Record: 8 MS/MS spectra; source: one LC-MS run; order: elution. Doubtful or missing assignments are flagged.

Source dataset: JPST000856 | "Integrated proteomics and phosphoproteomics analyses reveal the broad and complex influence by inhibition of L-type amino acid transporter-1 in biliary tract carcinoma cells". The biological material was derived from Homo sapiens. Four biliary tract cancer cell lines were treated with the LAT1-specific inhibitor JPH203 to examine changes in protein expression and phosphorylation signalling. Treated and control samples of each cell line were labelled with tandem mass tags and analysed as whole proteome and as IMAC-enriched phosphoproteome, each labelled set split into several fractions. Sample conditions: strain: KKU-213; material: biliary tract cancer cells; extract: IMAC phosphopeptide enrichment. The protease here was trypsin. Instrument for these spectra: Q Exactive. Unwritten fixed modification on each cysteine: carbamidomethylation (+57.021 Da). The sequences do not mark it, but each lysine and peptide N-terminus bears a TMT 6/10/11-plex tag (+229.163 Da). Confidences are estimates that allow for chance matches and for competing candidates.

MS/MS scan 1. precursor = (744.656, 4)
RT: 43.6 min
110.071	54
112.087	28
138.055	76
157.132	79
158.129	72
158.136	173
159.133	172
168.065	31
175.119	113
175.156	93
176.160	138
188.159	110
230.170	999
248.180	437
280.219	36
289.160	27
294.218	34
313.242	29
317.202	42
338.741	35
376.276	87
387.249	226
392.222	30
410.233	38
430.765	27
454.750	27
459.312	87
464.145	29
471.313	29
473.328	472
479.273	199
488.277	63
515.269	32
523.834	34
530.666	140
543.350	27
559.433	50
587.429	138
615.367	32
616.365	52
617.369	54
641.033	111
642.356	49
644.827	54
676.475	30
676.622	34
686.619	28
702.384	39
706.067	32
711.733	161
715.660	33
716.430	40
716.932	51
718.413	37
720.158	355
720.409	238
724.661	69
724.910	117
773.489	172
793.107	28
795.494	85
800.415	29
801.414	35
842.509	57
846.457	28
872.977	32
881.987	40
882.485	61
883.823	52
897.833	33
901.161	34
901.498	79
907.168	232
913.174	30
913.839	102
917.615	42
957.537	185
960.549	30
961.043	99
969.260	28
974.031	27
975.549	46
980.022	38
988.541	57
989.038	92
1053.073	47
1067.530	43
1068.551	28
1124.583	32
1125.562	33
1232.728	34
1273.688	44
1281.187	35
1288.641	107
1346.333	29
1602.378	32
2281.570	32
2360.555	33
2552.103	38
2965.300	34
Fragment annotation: tag ion = 230.170 | b1 2+ = 294.218 | y1 = 376.276 | b3 2+ = 387.249 | b4 2+ = 430.765 | y4 2+ = 459.312 | y2 = 473.328 | b5-H2O 2+ = 479.273 | b5 2+ = 488.277 | y5 2+ = 523.834 | y8 3+ = 530.666 | a1 = 559.433 | b1 = 587.429 | b8-H3PO4 2+ = 644.827 | parent-H3PO4 4+ = 720.158 | parent-H3PO4 4+ 13C = 720.409 | b3 = 773.489 | y8 2+ = 795.494 | b4-H2O = 842.509 | y4 = 917.615 | b5-H2O = 957.537 | b5 = 975.549 | y13-H3PO4 2+ = 1053.073 | y7 = 1232.728 | b8-H3PO4 = 1288.641
Peptide matches:
1) KADSDS[Phospho]EDKGEESKPK (leaning, 80%)
2) KADS[Phospho]DSEDKGEESKPK (doubtful, 15%)
Observed mass: 2974.595 Da

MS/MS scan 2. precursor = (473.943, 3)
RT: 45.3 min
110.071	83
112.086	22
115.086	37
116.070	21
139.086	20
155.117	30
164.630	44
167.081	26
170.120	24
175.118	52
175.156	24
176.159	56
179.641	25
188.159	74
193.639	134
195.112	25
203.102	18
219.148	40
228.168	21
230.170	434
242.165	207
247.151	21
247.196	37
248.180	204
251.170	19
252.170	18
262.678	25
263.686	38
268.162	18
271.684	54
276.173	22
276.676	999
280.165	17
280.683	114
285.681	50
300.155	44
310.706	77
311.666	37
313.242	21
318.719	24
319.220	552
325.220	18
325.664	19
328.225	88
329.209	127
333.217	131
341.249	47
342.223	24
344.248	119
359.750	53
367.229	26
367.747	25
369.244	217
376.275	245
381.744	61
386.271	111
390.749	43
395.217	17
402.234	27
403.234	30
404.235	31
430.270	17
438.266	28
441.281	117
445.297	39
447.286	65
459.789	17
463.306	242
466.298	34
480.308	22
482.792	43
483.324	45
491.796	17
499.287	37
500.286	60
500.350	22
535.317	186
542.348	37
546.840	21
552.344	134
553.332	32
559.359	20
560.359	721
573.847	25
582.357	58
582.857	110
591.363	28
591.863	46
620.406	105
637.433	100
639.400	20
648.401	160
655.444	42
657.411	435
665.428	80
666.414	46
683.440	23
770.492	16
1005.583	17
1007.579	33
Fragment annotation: immonium R-NH3 = 112.086 | b1 2+ = 193.639 | internal-PP = 195.112 | tag ion = 230.170 | b2 2+ = 242.165 | b3-H3PO4 2+ = 276.676 | y3 2+ = 280.683 | b3 2+ = 325.664 | y4 2+ = 329.209 | b4-H3PO4 2+ = 333.217 | y1 = 376.275 | b5-H3PO4 2+ = 381.744 | b1 = 386.271 | b6-H3PO4 2+ = 430.270 | parent-H3PO4 3+ = 441.281 | y2-H2O = 445.297 | y2 = 463.306 | b2-NH3 = 466.298 | b2 = 483.324 | y3-H2O = 542.348 | b3-H3PO4 = 552.344 | y3 = 560.359 | y4-H2O = 639.400 | y4 = 657.411 | b4-H3PO4 = 665.428 | y5 = 770.492
Peptide matches:
1) RPS[Phospho]LPPSK (confident, 99%)
Elemental formula: C55[13C]8H109N14[15N]2O18P; Intensity explained: 53%; Observed mass: 1418.807 Da

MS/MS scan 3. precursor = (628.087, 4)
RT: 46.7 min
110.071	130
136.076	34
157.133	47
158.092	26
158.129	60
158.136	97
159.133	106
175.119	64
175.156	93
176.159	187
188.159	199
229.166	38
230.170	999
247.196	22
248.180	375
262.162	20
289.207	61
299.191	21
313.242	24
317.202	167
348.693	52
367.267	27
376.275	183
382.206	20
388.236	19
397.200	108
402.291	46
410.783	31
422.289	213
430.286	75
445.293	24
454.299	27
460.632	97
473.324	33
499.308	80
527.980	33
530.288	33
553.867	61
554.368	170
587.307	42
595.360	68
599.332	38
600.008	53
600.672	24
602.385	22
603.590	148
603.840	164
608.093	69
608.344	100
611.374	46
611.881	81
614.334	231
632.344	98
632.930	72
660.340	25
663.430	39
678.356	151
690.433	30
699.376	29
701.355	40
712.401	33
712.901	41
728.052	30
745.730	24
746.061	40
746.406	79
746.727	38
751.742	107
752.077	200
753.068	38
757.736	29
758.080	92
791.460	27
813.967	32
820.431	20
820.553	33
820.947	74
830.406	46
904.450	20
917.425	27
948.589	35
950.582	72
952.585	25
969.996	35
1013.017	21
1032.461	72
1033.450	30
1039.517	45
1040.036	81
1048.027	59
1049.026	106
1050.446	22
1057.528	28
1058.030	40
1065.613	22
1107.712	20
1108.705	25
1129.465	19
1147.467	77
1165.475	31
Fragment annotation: tag ion = 230.170 | a1 = 289.207 | b1 = 317.202 | y2 2+ = 367.267 | y1 = 376.275 | a2 = 402.291 | y3 2+ = 410.783 | y5 3+ = 422.289 | b2 = 430.286 | y6 3+ = 460.632 | b3-H2O = 499.308 | y8 3+ = 527.980 | parent-H3PO4 4+ = 603.590 | parent-H3PO4 4+ 13C = 603.840 | b4-H2O = 614.334 | b4 = 632.344 | y5 2+ = 632.930 | b6-H3PO4 = 830.406 | b8-H3PO4 = 1032.461
Peptide matches:
1) SLSDS[Phospho]ESDDSKSKK (leaning, 65%)
2) SLS[Phospho]DSESDDSKSKK (doubtful, 25%)
3) SLSDSES[Phospho]DDSKSKK (doubtful, 10%)
Observed mass: 2508.319 Da

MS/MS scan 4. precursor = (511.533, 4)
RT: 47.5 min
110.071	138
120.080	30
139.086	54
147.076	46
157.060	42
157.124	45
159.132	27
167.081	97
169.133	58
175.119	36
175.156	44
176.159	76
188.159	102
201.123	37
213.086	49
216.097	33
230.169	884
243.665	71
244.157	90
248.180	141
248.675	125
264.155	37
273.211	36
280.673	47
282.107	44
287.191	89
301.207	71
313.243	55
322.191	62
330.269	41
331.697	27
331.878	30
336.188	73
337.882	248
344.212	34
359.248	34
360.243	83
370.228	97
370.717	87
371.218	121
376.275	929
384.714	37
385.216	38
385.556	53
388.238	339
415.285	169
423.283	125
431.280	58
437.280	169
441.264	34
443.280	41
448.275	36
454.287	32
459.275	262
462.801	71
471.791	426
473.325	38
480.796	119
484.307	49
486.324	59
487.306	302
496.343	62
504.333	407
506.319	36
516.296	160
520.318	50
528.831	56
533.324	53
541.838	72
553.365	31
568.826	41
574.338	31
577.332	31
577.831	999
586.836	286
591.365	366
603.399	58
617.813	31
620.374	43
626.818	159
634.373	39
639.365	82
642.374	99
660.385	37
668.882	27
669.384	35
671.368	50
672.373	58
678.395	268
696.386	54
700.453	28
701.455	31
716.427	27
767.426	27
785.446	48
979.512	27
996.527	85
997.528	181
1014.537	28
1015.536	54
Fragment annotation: internal-LS = 201.123 | internal-PD = 213.086 | internal-SQ = 216.097 | tag ion = 230.169 | y2-NH3 2+ = 244.157 | b1 = 287.191 | y1-NH3 = 359.248 | a2 = 360.243 | b2-H2O = 370.228 | y1 = 376.275 | b2 = 388.238 | internal-GK = 415.285 | a3 = 431.280 | b5 2+ = 437.280 | b3-H2O = 441.264 | b3 = 459.275 | b6-H3PO4 2+ = 471.791 | y2-H2O = 486.324 | y2-NH3 = 487.306 | y2 = 504.333 | b4 = 516.296 | b7-H3PO4 2+ = 520.318 | y3-NH3 = 574.338 | b8-H3PO4 2+ = 577.831 | y3 = 591.365 | b8-H2O 2+ = 617.813 | b8 2+ = 626.818 | b9-H3PO4 2+ = 634.373 | y4-H2O = 660.385 | y4 = 678.395
Peptide matches:
1) GTAGKS[Phospho]PDLSSQK (confident, 99%)
Elemental formula: C76[13C]12H151N19[15N]3O30P; Intensity explained: 60%; Observed mass: 2042.103 Da

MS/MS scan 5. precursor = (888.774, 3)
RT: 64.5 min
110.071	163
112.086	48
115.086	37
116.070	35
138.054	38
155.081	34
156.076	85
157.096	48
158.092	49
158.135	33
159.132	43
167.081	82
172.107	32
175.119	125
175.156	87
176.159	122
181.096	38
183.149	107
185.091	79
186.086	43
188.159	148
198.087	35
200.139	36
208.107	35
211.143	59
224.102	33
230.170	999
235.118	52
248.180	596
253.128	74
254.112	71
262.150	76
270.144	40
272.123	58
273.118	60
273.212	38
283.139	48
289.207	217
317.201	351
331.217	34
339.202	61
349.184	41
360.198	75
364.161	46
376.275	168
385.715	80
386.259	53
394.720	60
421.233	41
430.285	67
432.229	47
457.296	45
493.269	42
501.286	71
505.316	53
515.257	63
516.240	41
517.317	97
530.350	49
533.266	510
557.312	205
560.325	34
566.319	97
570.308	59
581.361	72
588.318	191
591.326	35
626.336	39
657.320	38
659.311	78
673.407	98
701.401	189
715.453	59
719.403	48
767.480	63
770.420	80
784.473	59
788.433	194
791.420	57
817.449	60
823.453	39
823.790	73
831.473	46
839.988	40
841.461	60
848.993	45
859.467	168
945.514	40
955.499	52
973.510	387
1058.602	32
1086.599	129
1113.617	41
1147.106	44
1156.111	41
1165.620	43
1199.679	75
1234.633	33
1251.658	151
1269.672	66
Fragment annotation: immonium R-NH3 = 112.086 | y1-NH3 = 158.092 | y1 = 175.119 | tag ion = 230.170 | internal-PSS-H2O = 254.112 | y2 = 262.150 | internal-PSS = 272.123 | internal-SAN = 273.118 | a1 = 289.207 | b1 = 317.201 | y3 = 349.184 | a2 = 386.259 | b3 = 501.286 | y5-H2O = 515.257 | y5-NH3 = 516.240 | y5 = 533.266 | y9-H3PO4 2+ = 557.312 | a4 = 560.325 | b4-H2O = 570.308 | b4 = 588.318 | y7-H3PO4 = 659.311 | a5 = 673.407 | b5 = 701.401 | b6-H2O = 770.420 | b6 = 788.433 | a7 = 831.473 | b7-H2O = 841.461 | b7 = 859.467 | b14-H2O 2+ = 945.514 | b8-H2O = 955.499 | b8 = 973.510 | a9 = 1058.602 | b9 = 1086.599 | y9-H3PO4 = 1113.617 | b10 = 1199.679
Peptide matches:
1) SPSSLSANIISS[Phospho]PKGS[Phospho]PSSSR (fairly confident, 90%)
2) SPSSLSANIIS[Phospho]SPKGS[Phospho]PSSSR (doubtful, 5%)
Elemental formula: C100[13C]8H186N28[15N]2O43P2; Intensity explained: 53%; Observed mass: 2663.300 Da

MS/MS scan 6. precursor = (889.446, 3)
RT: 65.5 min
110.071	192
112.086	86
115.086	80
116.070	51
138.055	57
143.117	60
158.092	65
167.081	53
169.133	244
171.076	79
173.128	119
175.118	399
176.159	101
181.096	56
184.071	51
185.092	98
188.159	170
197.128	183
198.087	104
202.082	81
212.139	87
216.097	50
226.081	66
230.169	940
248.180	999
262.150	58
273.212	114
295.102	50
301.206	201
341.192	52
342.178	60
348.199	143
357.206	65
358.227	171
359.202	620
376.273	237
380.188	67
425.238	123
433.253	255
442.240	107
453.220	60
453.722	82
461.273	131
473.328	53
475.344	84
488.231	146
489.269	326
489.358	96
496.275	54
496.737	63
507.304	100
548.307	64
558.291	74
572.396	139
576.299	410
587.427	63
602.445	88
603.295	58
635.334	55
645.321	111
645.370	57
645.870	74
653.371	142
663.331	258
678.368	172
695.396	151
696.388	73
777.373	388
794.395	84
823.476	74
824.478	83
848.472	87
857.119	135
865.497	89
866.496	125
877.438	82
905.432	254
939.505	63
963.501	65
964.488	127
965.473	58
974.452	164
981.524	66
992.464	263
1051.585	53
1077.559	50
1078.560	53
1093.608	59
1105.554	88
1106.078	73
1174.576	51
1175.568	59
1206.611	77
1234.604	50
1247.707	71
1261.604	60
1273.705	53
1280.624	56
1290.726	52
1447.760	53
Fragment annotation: immonium R-NH3 = 112.086 | y1-NH3 = 158.092 | internal-SP-H2O = 167.081 | internal-PV-CO = 169.133 | y1 = 175.118 | internal-SN-H2O = 184.071 | internal-SP = 185.092 | internal-PV = 197.128 | internal-QS-H2O = 198.087 | internal-SN = 202.082 | internal-QS = 216.097 | tag ion = 230.169 | y2 = 262.150 | a1 = 273.212 | b1 = 301.206 | y3-H2O = 341.192 | y3-NH3 = 342.178 | y6-H3PO4 2+ = 348.199 | b2 = 358.227 | y3 = 359.202 | internal-PVLD = 425.238 | y8-H3PO4 2+ = 433.253 | y4-H3PO4 = 442.240 | a3 = 461.273 | b3 = 489.269 | internal-PVLDA = 496.275 | a4 = 548.307 | b4-H2O = 558.291 | b4 = 576.299 | a5 = 635.334 | b5-H2O = 645.321 | y12-H3PO4 2+ = 645.370 | y12-H3PO4 2+ 13C = 645.870 | b5 = 663.331 | y6-H3PO4 = 695.396 | b6 = 777.373 | y8-H3PO4 = 865.497 | a7 = 877.438 | b7 = 905.432 | b8-H2O = 974.452 | b8 = 992.464 | a9 = 1077.559 | a9 13C = 1078.560 | y10-H3PO4 = 1093.608 | b9 = 1105.554 | b10-H2O = 1174.576 | b11-H2O = 1261.604
Peptide matches:
1) AGMSSNQSISSPVLDAVPRT[Phospho]PSR (confident, 99%)
Elemental formula: C105[13C]4H186N32[15N]O40PS; Intensity explained: 58%; Observed mass: 2665.316 Da

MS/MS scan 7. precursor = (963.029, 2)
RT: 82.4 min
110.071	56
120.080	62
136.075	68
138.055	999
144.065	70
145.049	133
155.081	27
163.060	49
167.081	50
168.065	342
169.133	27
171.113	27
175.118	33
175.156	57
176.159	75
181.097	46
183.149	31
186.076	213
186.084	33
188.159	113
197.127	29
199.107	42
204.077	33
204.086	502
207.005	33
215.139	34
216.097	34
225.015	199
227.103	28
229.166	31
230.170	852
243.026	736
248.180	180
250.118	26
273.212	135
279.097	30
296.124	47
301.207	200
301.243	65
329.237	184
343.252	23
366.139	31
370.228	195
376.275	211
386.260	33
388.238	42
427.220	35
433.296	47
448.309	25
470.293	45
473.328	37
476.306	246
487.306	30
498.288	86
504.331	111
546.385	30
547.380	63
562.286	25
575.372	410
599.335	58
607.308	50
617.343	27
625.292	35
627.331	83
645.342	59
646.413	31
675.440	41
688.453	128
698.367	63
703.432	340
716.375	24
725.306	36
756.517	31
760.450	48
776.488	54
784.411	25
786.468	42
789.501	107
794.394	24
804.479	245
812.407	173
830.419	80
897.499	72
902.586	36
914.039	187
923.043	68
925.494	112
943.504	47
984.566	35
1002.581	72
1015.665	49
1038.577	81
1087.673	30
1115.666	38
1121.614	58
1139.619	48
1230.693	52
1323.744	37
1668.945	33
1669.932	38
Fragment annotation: tag ion = 230.170 | a1 = 273.212 | b1 = 301.207 | b2-H3PO4 = 370.228 | y1 = 376.275 | y2-NH3 = 487.306 | b3-H3PO4 = 498.288 | y2 = 504.331 | y3 = 575.372 | b4-H3PO4 = 627.331 | y4 = 688.453 | b5-H3PO4 = 698.367 | b4 = 725.306 | y5 = 789.501 | b6-H3PO4 = 812.407 | y6 = 902.586 | parent-H3PO4 2+ = 914.039 | b7-H3PO4 = 925.494 | y7 = 1015.665 | b8-H3PO4 = 1038.577 | b9-H3PO4 = 1139.619 | b11-H3PO4 = 1323.744
Peptide matches:
1) AS[Phospho]QEANLLTLAQK (confident, 99%)
Elemental formula: C75[13C]8H144N19[15N]2O28P; Intensity explained: 32%; Observed mass: 1924.043 Da

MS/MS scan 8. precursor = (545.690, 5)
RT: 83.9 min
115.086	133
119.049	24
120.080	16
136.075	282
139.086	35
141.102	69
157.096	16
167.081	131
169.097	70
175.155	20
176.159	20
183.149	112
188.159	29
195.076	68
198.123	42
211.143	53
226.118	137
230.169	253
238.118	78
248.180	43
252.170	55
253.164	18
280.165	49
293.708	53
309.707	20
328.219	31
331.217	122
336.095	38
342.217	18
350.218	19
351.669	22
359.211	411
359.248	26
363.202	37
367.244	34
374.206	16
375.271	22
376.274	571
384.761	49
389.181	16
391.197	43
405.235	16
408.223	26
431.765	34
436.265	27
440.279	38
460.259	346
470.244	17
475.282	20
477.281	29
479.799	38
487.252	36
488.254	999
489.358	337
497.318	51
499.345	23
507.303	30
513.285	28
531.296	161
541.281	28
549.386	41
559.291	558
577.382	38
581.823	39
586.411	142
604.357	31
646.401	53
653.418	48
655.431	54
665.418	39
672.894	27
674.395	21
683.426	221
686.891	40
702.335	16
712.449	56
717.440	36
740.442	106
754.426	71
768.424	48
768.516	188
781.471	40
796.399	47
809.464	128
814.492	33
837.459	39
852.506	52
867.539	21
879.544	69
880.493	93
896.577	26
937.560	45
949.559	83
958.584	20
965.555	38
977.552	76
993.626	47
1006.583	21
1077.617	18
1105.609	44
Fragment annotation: immonium Y = 136.075 | internal-AP-CO = 141.102 | internal-AP = 169.097 | internal-PL-CO = 183.149 | internal-PQ-CO = 198.123 | internal-PL = 211.143 | internal-PQ = 226.118 | tag ion = 230.169 | y3 2+ = 293.708 | y4-H3PO4 2+ = 328.219 | a1 = 331.217 | internal-PAS[Phospho] = 336.095 | b1 = 359.211 | y1-NH3 = 359.248 | internal-PLR = 367.244 | internal-PLY = 374.206 | y1 = 376.274 | y5-H3PO4 2+ = 384.761 | internal-YPQ = 389.181 | a2 = 460.259 | b2-H2O = 470.244 | b2 = 488.254 | y2 = 489.358 | y7-H3PO4 2+ = 497.318 | a3 = 531.296 | b3-H2O = 541.281 | b3 = 559.291 | internal-PLRPL = 577.382 | b9-H3PO4 2+ = 581.823 | y3 = 586.411 | y4-H3PO4 = 655.431 | b11-H3PO4 2+ = 686.891 | internal-PAS[Phospho]PLR = 702.335 | internal-PLRPLY = 740.442 | b12-H3PO4 2+ = 768.424 | y5-H3PO4 = 768.516 | b6-H3PO4 = 796.399 | y6-H3PO4 = 896.577 | y7-H3PO4 = 993.626
Peptide matches:
1) EEAPAS[Phospho]PLRPLYPQIS[Phospho]PLK (confident, 99%)
Elemental formula: C113[13C]8H198N26[15N]2O38P2; Intensity explained: 68%; Observed mass: 2723.414 Da